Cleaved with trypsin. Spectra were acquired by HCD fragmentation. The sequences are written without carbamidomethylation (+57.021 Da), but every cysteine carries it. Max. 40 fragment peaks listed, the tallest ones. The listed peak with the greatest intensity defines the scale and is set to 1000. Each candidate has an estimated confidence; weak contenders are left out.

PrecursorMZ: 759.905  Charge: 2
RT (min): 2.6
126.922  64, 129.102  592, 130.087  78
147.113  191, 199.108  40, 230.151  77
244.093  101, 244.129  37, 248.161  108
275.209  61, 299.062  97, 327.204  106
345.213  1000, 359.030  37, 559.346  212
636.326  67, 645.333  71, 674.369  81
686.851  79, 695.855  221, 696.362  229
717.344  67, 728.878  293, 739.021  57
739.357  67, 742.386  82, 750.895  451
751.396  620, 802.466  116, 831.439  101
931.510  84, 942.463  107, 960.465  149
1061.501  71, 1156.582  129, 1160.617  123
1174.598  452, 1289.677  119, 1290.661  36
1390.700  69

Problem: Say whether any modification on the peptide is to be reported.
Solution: Yes, list deamidation on N8.

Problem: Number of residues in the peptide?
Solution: Residues: 13.

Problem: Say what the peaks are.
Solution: y1-18 at 129.102 | y1-17 at 130.087 | y1 at 147.113 | int. PT at 199.108 | b2 at 230.151 | int. KN[Deamidated] at 244.129 | y2 at 248.161 | y3-18 at 327.204 | y3 at 345.213 | y5 at 559.346 | b11^2+ at 636.326 | y11^2+ at 645.333 | y6 at 674.369 | b12^2+ at 686.851 | y12^2+ at 695.855 | y12^2+ isotope at 696.362 | b6 at 717.344 | precursor-18^2+ at 750.895 | precursor-17^2+ at 751.396 | y7 at 802.466 | y8 at 931.510 | b8-18 at 942.463 | b8 at 960.465 | b9 at 1061.501 | b10-18 at 1156.582 | y10 at 1160.617 | b10 at 1174.598 | y12 at 1390.700

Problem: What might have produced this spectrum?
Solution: KTETQEKN[Deamidated]TLPTK (confidence 0.99)